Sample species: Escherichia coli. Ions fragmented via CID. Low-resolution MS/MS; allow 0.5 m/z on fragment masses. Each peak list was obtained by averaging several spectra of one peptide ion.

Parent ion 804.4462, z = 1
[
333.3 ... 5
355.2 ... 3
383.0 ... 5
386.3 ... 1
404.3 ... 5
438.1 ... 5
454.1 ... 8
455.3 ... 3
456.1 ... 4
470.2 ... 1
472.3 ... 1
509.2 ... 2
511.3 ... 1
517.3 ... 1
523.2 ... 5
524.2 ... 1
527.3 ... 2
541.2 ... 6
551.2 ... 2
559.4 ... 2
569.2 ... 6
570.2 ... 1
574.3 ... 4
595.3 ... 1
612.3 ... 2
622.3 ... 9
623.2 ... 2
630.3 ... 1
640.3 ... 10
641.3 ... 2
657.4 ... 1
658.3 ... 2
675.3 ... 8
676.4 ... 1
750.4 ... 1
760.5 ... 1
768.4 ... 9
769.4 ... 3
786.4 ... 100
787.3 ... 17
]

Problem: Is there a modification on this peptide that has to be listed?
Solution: No modifications to list.

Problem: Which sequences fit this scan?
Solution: {"ETGIASVK": "confident, 99%"}

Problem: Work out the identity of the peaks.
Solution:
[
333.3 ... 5 [none]
355.2 ... 3 [none]
383.0 ... 5 [none]
386.3 ... 1 [none]
404.3 ... 5 [y4]
438.1 ... 5 [none]
454.1 ... 8 [b5-H2O]
455.3 ... 3 [b5-H2O M+1]
456.1 ... 4 [none]
470.2 ... 1 [none]
472.3 ... 1 [none]
509.2 ... 2 [none]
511.3 ... 1 [none]
517.3 ... 1 [none]
523.2 ... 5 [none]
524.2 ... 1 [none]
527.3 ... 2 [none]
541.2 ... 6 [none]
551.2 ... 2 [none]
559.4 ... 2 [none]
569.2 ... 6 [none]
570.2 ... 1 [none]
574.3 ... 4 [none]
595.3 ... 1 [none]
612.3 ... 2 [none]
622.3 ... 9 [none]
623.2 ... 2 [none]
630.3 ... 1 [none]
640.3 ... 10 [b7-H2O]
641.3 ... 2 [b7-H2O M+1]
657.4 ... 1 [none]
658.3 ... 2 [none]
675.3 ... 8 [y7]
676.4 ... 1 [y7 M+1]
750.4 ... 1 [none]
760.5 ... 1 [none]
768.4 ... 9 [none]
769.4 ... 3 [none]
786.4 ... 100 [precursor-H2O]
787.3 ... 17 [none]
]

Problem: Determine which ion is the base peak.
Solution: It is precursor-H2O at m/z 786.4: the whole peptide after loss of water.

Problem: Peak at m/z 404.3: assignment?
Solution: What appears at m/z 404.3 is y4, namely the last 4 residues (ASVK), charge 1+.